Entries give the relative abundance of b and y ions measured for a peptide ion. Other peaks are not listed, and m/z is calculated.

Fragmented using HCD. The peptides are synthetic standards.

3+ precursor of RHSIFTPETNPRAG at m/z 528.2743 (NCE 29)
147.076	3	y2
191.103	2	b3++
247.645	10	b4++
294.167	3	b2
308.164	2	y6++
321.180	21	b5++
371.703	18	b6++
381.199	10	b3
400.230	35	y4
420.230	4	b7++
421.212	100	y8++
471.736	16	y9++
484.751	5	b8++
494.283	51	b4
514.273	17	y5
535.275	2	b9++
615.321	52	y6
641.352	44	b5
742.399	52	b6
744.363	26	y7
841.416	91	y8
942.464	8	y9
968.495	4	b8
1089.532	2	y10

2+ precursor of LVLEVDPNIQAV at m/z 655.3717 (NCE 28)
118.086	27	y1
189.123	51	y2
213.160	64	b2
317.182	23	y3
326.244	15	b3
455.286	42	b4
554.355	30	b5
641.362	22	y6
669.382	32	b6
756.389	16	y7
880.477	100	b8
993.562	51	b9
1121.620	15	b10

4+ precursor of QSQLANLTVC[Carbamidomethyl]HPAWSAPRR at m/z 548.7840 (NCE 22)
216.098	7	b2
344.156	3	b3
413.205	3	y10+++
446.228	7	y11+++
470.759	10	y8++
479.910	17	y12+++
517.605	20	y13+++
539.289	17	y9++
555.619	53	y14+++
579.298	100	y15+++
616.993	30	y16+++
619.304	23	y10++
659.679	10	y17+++
668.838	17	y11++
688.690	7	y18+++
719.362	30	y12++
832.926	3	y14++
868.444	7	y15++

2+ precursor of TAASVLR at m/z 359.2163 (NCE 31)
173.092	32	b2
175.119	24	y1
244.129	4	b3
288.203	6	y2
387.271	7	y3
474.303	39	y4
545.341	100	y5
616.378	24	y6

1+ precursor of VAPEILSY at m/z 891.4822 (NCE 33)
171.113	7	b2
182.081	8	y1
268.166	11	b3
269.113	41	y2
382.197	13	y3
397.208	94	b4
495.281	14	y4
510.292	100	b5
623.376	34	b6
624.324	2	y5
710.408	5	b7
721.377	81	y6
792.414	6	y7

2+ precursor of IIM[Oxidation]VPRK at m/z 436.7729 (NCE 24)
147.113	2	y1
227.175	32	b2
323.689	29	y5++
374.211	18	b3
380.231	66	y6++
400.267	22	y3
473.279	2	b4
499.335	26	y4
646.370	100	y5
759.455	11	y6

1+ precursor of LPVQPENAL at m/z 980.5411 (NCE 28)
211.144	6	b2
310.213	6	b3
317.182	4	y3
438.271	47	b4
446.225	1	y4
535.324	2	b5
543.277	100	y5
664.366	11	b6
671.336	15	y6
770.404	1	y7
778.409	11	b7
849.446	19	b8
867.457	13	y8

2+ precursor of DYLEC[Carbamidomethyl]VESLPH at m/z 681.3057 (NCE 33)
156.077	75	y1
253.130	100	y2
279.098	45	b2
366.214	6	y3
392.182	11	b3
421.197	4	y7++
453.246	10	y4
521.224	3	b4
582.288	12	y5
681.357	39	y6
841.387	12	y7
970.430	9	y8
1083.514	3	y9

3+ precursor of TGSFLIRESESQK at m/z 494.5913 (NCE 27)
147.113	6	y1
159.076	26	b2
246.108	7	b3
275.171	1	y2
362.203	5	y3
432.215	6	y7++
488.757	23	y8++
491.246	1	y4
506.261	1	b5
545.299	38	y9++
578.278	2	y5
618.833	38	y10++
619.345	29	b6
662.349	100	y11++
690.859	93	y12++
707.321	2	y6
863.422	1	y7